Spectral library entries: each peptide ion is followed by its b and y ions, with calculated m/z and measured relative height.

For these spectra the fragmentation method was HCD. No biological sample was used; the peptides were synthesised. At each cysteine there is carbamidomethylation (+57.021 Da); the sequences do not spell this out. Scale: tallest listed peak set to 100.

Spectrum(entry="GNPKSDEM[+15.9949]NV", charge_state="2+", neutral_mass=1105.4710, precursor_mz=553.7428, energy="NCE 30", msms=[(118.0863, 12, "y1"), (172.0717, 100, "b2"), (232.1292, 57, "y2"), (269.1244, 4, "b3"), (364.6641, 1, "b7^2"), (379.1646, 12, "y3"), (397.2194, 4, "b4"), (438.1818, 19, "b8^2"), (468.2106, 57, "y8^2"), (484.2514, 5, "b5"), (495.2033, 10, "b9^2"), (508.2072, 2, "y4"), (525.2321, 1, "y9^2"), (599.2784, 16, "b6"), (728.3210, 34, "b7"), (838.3611, 6, "y7"), (875.3564, 42, "b8"), (935.4139, 68, "y8"), (989.3993, 21, "b9")])

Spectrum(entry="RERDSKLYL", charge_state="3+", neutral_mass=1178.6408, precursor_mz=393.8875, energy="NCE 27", msms=[(132.1019, 50, "y1"), (221.6297, 2, "b3^2"), (279.1432, 17, "b4^2"), (286.1510, 3, "b2"), (295.1652, 22, "y2"), (322.6592, 2, "b5^2"), (386.7067, 53, "b6^2"), (443.2487, 61, "b7^2"), (447.7558, 1, "y7^2"), (524.7803, 100, "b8^2"), (557.2791, 2, "b4"), (623.3763, 1, "y5")])

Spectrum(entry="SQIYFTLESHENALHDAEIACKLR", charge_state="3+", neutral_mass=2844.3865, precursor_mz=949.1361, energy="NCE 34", msms=[(175.1190, 10, "y1"), (216.0979, 100, "b2"), (329.1819, 26, "b3"), (576.3286, 5, "y4"), (606.8113, 5, "y10^2"), (647.3657, 5, "y5"), (760.4498, 7, "y6"), (888.9442, 9, "y15^2"), (932.4601, 10, "y16^2"), (960.5295, 25, "y8"), (996.9814, 8, "y17^2"), (1053.5234, 12, "y18^2"), (1075.5564, 20, "y9"), (1104.0474, 14, "y19^2"), (1177.5815, 12, "y20^2"), (1212.6154, 20, "y10"), (1259.1132, 13, "y21^2"), (1325.6995, 11, "y11"), (1510.7794, 8, "y13"), (1639.8220, 6, "y14")])

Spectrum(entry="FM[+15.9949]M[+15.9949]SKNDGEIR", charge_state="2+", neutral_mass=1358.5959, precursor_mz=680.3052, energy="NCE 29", msms=[(175.1190, 29, "y1"), (288.2030, 100, "y2"), (295.1111, 46, "b2"), (295.1506, 2, "y5^2"), (416.2196, 4, "y7^2"), (417.2456, 2, "y3"), (442.1465, 14, "b3"), (459.7356, 5, "y8^2"), (474.2671, 65, "y4"), (529.1785, 6, "b4"), (533.2533, 67, "y9^2"), (536.7073, 2, "b9^2"), (589.2940, 22, "y5"), (606.7710, 50, "y10^2"), (657.2735, 5, "b5"), (703.3369, 72, "y6"), (771.3164, 2, "b6"), (831.4319, 29, "y7"), (886.3433, 20, "b7"), (918.4639, 65, "y8"), (1065.4994, 42, "y9"), (1072.4073, 18, "b9"), (1185.4915, 5, "b10")])

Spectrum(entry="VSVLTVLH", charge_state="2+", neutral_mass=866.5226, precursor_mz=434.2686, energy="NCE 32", msms=[(156.0768, 100, "y1"), (187.1077, 40, "b2"), (269.1608, 62, "y2"), (368.2292, 14, "y3"), (469.2769, 30, "y4"), (500.3079, 6, "b5"), (582.3610, 34, "y5"), (681.4294, 16, "y6"), (768.4614, 22, "y7")])

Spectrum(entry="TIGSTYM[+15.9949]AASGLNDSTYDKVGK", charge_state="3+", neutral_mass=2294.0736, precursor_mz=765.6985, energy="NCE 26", msms=[(147.1128, 2, "y1"), (204.1343, 6, "y2"), (215.1390, 25, "b2"), (272.1605, 4, "b3"), (303.2027, 2, "y3"), (431.2976, 4, "y4"), (546.3246, 2, "y5"), (563.7724, 3, "y10^2"), (648.8251, 2, "y12^2"), (692.3412, 4, "y13^2"), (709.3879, 4, "y6"), (727.8597, 6, "y14^2"), (763.3783, 10, "y15^2"), (810.4356, 2, "y7"), (836.8960, 11, "y16^2"), (897.4677, 6, "y8"), (918.4276, 13, "y17^2"), (968.9515, 12, "y18^2"), (1012.4675, 11, "y19^2"), (1040.9783, 100, "y20^2"), (1097.5203, 3, "y21^2"), (1126.5375, 6, "y10"), (1239.6216, 2, "y11"), (1296.6431, 4, "y12"), (1383.6750, 6, "y13"), (1454.7122, 2, "y14")])